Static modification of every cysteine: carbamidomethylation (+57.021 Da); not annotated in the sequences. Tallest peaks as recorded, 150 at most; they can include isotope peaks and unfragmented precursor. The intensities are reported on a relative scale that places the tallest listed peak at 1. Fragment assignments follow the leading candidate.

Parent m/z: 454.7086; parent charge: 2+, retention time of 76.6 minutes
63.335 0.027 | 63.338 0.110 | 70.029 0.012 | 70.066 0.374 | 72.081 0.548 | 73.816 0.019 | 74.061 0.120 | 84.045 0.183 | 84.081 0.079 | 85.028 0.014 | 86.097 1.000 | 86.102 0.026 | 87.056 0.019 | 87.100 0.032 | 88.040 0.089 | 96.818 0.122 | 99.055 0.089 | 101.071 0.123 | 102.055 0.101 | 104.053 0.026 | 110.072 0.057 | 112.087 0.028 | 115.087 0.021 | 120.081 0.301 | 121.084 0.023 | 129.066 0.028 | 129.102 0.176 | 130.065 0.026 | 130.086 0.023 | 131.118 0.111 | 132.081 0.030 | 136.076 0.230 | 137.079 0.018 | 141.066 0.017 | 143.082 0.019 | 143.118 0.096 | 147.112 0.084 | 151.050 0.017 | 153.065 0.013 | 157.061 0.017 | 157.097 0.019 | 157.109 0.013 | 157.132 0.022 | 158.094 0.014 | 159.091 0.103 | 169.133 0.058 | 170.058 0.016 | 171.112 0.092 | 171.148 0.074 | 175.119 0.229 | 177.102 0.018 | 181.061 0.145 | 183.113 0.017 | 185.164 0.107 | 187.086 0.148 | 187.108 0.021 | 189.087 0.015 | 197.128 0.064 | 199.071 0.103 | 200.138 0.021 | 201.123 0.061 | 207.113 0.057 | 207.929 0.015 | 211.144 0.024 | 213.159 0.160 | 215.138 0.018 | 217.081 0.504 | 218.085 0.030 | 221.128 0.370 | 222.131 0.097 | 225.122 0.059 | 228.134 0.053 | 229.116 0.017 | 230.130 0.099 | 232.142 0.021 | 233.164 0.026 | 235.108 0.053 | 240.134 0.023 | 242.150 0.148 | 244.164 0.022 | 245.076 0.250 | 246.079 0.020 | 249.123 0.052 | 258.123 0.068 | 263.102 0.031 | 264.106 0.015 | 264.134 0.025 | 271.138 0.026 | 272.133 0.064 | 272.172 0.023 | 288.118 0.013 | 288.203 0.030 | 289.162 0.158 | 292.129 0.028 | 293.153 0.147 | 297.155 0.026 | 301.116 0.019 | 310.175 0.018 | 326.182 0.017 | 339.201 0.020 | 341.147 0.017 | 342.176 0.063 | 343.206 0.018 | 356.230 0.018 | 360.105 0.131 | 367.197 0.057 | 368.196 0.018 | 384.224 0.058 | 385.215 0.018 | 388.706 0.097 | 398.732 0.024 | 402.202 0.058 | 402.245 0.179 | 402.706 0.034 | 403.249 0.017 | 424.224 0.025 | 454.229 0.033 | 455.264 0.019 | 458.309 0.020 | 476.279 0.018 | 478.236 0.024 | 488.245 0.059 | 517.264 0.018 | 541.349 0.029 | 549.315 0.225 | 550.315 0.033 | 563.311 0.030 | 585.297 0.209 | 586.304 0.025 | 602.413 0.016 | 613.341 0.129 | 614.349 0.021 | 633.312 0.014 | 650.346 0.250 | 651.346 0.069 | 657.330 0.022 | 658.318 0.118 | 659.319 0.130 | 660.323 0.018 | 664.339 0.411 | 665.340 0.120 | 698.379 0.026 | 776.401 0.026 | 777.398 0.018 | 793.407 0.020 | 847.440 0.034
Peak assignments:
* 175.119 = y1
* 289.162 = y2
* 402.245 = y3
* 549.315 = y4
* 664.339 = y5
* 245.076 = b2
* 360.105 = b3
* 157.109 = y1-H2O
* 158.094 = y1-NH3
* 272.133 = y2-NH3
* 88.040 = a1
* 217.081 = a2
* 84.045 = immonium E-H2O
* 86.097 = immonium L/I
* 87.056 = immonium N
* 102.055 = immonium E
* 112.087 = immonium R-NH3
* 120.081 = immonium F
* 87.100 = immonium L/I isotope
* 121.084 = immonium F isotope
* 218.085 = a2 isotope
* 246.079 = b2 isotope
* 403.249 = y3 isotope
* 550.315 = y4 isotope
* 665.340 = y5 isotope
Putative IDs:
1) DEDFINR (confidence 0.95)
Molecular formula: C38H57N11O15; Explained intensity: 36%; Bonds covered: 5 of 6; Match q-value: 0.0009; Measured neutral mass: 907.403 Da

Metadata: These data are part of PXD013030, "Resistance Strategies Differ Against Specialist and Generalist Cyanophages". Sample details: organism: Synechococcus; treatment: cyanophage infection. Proteolysis: trypsin. MS2 spectra: HCD, acquired on Q Exactive.